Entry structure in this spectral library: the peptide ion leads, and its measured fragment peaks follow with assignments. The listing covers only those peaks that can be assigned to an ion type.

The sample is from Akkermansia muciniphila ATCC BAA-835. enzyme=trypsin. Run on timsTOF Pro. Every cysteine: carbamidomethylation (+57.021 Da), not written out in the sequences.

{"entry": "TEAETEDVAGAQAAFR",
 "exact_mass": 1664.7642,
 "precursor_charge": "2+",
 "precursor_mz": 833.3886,
 "mz": [231.099,302.134,322.190,393.222,403.182,413.164,431.176,464.261,514.213,532.221,592.319,643.257,661.266,663.357,720.377,758.283,776.289,791.413,857.354,875.362,890.482,928.391,946.396,1003.426,1005.507,1134.546,1135.552,1235.612,1417.666,1435.680,1665.769],
 "h": [4,8,6,4,5,4,12,8,7,9,9,6,11,10,47,3,14,41,7,13,12,2,6,3,16,3,4,4,6,20,100],
 "assignment": ["b2","b3","y2","y3","a4","b4-H2O","b4","y4","b5-H2O","b5","y5","b6-H2O","b6","y6","y7","b7-H2O","b7","y8","b8-H2O","b8","y9","b9-H2O","b9","b10","y10","y11","y11 M+1","y12","y14-H2O","y14","prec"]}
Confidence: 99%

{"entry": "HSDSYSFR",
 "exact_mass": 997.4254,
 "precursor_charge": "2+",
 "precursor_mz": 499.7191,
 "mz": [225.099,305.161,340.123,409.222,572.281,659.244,659.314,677.256,756.318,774.339,843.354,861.370,998.431],
 "h": [3,2,2,3,2,2,15,1,2,19,3,35,100],
 "assignment": ["b2","y2-NH3","b3","y3","y4","b6-H2O","y5","b6","y6-H2O","y6","y7-H2O","y7","prec"]}
Confidence: 99%